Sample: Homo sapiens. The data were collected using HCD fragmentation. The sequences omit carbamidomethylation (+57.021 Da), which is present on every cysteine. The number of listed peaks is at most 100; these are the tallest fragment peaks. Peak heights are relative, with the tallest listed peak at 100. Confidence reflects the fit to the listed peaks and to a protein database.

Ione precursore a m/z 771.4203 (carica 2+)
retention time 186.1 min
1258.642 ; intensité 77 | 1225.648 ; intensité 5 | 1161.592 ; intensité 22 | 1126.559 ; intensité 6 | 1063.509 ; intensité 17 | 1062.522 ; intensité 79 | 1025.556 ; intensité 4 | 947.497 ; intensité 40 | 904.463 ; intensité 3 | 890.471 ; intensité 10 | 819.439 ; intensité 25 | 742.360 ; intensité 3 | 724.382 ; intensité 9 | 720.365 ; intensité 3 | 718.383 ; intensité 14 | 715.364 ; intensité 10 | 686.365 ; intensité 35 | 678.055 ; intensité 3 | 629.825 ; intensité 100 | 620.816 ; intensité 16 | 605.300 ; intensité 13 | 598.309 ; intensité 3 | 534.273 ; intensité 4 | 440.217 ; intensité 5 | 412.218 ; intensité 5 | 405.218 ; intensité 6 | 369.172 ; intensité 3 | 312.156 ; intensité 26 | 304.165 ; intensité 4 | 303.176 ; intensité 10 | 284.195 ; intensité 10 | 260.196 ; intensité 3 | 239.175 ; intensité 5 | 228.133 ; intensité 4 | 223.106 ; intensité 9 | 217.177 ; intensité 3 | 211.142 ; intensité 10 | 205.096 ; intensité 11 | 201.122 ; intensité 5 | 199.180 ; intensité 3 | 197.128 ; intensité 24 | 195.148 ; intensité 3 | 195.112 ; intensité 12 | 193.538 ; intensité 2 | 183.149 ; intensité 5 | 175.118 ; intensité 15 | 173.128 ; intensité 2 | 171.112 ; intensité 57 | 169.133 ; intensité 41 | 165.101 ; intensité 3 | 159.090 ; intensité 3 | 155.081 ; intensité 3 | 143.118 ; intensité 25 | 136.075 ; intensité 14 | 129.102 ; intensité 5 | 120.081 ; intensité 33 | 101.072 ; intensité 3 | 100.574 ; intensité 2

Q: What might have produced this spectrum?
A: {"AVLPVDGATLAEVMR": "high"}

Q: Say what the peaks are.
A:
143.118  a2
169.133  PV-CO internal
171.112  b2
175.118  y1
183.149  LP-CO internal
197.128  PV internal
211.142  LP internal
284.195  b3
312.156  PVD internal
534.273  y4
605.300  y5
620.816  y12-H2O 2+
629.825  y12 2+
686.365  y13 2+
718.383  y6
819.439  y7
890.471  y8
947.497  y9
1062.522  y10
1161.592  y11
1258.642  y12